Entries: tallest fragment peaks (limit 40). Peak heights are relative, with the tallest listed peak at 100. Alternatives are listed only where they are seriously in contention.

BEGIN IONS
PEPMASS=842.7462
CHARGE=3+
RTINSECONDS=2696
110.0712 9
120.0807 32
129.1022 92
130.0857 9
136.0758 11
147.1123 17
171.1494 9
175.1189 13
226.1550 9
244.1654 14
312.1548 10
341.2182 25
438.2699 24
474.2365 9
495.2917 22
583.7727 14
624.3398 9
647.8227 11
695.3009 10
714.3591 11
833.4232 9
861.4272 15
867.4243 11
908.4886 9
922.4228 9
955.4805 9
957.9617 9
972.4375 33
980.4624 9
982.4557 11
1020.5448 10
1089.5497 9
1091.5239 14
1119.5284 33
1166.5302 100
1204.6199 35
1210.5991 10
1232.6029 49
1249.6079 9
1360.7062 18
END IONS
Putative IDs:
1) GNRSWLEEFLKPSDNEEGPPPK [99%]
Elemental formula: C112H168N30O37
Intensity explained: 73%
Backbone bonds with an ion: 13 of 21
Neutral mass: 2525.217 Da
Stretches of unproven order: G1-L6, P12-S13, N15-E16
Interpreted peaks: {"1166.53": "y(11)", "129.10": "y(1)-H2O", "1232.60": "b(10)", "1119.53": "b(9)", "972.44": "b(8)", "120.08": "immonium F", "341.22": "y(3)", "438.27": "y(4)", "495.29": "y(5)", "1360.71": "b(11)", "147.11": "y(1)", "583.77": "y(11)^2", "244.17": "y(2)", "1091.52": "y(19)-NH3^2", "647.82": "y(12)^2", "982.46": "y(9)", "867.42": "y(8)", "714.36": "b(6)", "833.42": "y(15)-H2O^2", "624.34": "y(6)", "226.16": "y(2)-H2O", "130.09": "y(1)-NH3"}

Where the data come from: Experimental condition: run type: standard. MS2 fragmentation method: HCD. Material: synthetic peptides.